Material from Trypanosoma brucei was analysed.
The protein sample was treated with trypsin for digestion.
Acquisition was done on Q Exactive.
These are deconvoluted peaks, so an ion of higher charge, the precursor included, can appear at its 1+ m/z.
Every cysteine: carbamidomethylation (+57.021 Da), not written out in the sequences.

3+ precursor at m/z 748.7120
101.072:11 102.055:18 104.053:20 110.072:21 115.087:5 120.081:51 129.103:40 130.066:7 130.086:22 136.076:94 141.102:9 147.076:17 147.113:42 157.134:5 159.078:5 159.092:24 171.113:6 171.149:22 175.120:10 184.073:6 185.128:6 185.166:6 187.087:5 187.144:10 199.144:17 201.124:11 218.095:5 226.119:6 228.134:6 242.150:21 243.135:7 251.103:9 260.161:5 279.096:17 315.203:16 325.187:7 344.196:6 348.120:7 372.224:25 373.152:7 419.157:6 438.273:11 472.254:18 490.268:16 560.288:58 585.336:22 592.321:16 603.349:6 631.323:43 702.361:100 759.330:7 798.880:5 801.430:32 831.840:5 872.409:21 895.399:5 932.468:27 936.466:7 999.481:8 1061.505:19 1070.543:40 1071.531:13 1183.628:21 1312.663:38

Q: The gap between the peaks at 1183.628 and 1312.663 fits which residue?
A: The residue mass of glutamate (E) is 129.043, which matches the gap of 129.035.

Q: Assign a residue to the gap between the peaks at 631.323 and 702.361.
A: A residue mass of 71.037, that of alanine (A), matches the observed gap of 71.038.

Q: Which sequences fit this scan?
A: VVIKEEENELEMVAAGMGPAK (confidence 0.99)

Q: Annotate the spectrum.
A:
  147.113 y1
  315.203 y3
  372.224 y4
  560.288 y6
  631.323 y7
  702.361 y8
  801.430 y9
  932.468 y10
  1061.505 y11
  199.144 b2
  1070.543 b9
  1183.628 b10
  592.321 b10²⁺
  1312.663 b11
  129.103 y1-H2O
  130.086 y1-NH3
  201.124 y2-NH3
  171.149 a2
  171.113 internal VA
  226.119 internal GPA
  242.150 internal VAA
  243.135 internal EL
  102.055 imm E
  104.053 imm M